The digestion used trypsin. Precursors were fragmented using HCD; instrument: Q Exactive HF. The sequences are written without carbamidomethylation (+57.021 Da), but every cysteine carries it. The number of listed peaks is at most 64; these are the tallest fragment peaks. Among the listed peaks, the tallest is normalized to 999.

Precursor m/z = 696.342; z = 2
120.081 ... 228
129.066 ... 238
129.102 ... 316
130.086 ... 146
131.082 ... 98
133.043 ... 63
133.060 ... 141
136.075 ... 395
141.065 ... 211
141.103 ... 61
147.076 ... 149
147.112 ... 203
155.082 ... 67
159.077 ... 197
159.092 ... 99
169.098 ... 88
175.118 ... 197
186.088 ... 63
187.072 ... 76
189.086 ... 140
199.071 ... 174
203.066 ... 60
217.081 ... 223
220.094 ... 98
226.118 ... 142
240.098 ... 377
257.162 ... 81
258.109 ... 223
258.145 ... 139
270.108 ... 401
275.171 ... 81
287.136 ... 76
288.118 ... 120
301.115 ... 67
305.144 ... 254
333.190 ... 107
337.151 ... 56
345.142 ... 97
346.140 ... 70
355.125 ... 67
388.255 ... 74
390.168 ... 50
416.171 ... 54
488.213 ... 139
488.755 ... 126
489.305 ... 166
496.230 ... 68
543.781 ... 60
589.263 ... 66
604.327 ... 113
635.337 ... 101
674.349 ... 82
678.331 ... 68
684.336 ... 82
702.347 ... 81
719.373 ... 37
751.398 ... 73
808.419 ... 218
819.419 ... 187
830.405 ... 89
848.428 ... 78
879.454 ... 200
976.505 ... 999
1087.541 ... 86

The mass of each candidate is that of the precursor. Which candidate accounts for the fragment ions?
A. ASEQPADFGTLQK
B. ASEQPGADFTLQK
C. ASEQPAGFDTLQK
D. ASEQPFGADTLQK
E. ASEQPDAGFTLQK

The peptide is ASEQPAGFDTLQK (C). Totals of matched b and y ions: 11 for A, 11 for B, 13 for C, 11 for D and 10 for E.

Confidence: 0.99
Marked peaks:
120.081,immonium F
129.066,int. AG
129.102,y1-H2O
130.086,y1-NH3
131.082,a2
141.065,b2-H2O
141.103,int. PA-CO
147.112,y1
159.077,b2
169.098,int. PA
189.086,int. SE-CO
199.071,int. SE-H2O
217.081,int. SE
226.118,int. QP
240.098,int. EQ-H2O
257.162,y2-H2O
258.109,int. EQ
258.145,y2-NH3
270.108,b3-H2O
275.171,y2
288.118,b3
345.142,int. SEQ
388.255,y3
416.171,b4
488.213,int. PAGFD
488.755,y9²⁺
489.305,y4
543.781,y10-H2O²⁺
589.263,int. PAGFDT
604.327,y5
751.398,y6
808.419,y7
879.454,y8
976.505,y9
1087.541,y10-NH3